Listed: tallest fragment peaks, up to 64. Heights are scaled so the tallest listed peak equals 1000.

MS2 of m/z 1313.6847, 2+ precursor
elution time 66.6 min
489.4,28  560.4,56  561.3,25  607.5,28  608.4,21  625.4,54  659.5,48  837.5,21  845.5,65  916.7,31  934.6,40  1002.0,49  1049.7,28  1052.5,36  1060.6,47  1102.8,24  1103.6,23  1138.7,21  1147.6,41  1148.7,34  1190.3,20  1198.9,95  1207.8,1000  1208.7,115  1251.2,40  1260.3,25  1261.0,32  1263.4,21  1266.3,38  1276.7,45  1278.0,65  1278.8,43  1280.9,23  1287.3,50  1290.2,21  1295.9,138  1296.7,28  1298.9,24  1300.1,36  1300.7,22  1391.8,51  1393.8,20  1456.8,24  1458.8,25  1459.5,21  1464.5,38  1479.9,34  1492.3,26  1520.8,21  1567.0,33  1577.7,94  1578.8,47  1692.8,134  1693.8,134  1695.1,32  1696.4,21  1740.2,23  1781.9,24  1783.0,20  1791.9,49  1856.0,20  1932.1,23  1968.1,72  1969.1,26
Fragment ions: y4 at 489.4 | y5 at 560.4 | y5+i at 561.3 | b6-18 at 607.5 | b6 at 625.4 | y6 at 659.5 | y8 at 845.5 | b9 at 934.6 | b10 at 1049.7 | y11 at 1060.6 | y22(2+) at 1102.8 | y12 at 1147.6 | y12+i at 1148.7 | y24-18(2+) at 1198.9 | y24(2+) at 1207.8 | y13 at 1276.7 | y14 at 1391.8 | b14 at 1479.9 | y15 at 1520.8 | y16 at 1577.7 | y16+i at 1578.8 | y17 at 1692.8 | y17+i at 1693.8 | b18 at 1781.9 | b18+i at 1783.0 | y18 at 1791.9 | b20 at 1968.1 | b20+i at 1969.1
Proposed peptide: VLPLTTPLVDGEDESSGASVVAIDNK - highly likely
Modified residues: none; Chemical formula: C113H188N28O43; Theoretical neutral mass: 2625.3385 Da; Mass error: +6.2 ppm; Intensity explained: 65%; Taxon: Mus musculus; Stretches of unproven order: V1-L2, P3-L4, P7-L8, S16-A18, S19-V20, I23-K26

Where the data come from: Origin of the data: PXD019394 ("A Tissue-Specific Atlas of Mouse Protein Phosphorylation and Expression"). Origin (species): Mus musculus. Sample conditions: run type: fraction series; material: brain; extract: whole proteome, in-gel tryptic digest; fraction: 4. Proteolysis was carried out with trypsin. Note that the data were acquired on LTQ Orbitrap with CID fragmentation. Low-resolution MS/MS; allow 0.5 m/z on fragment masses.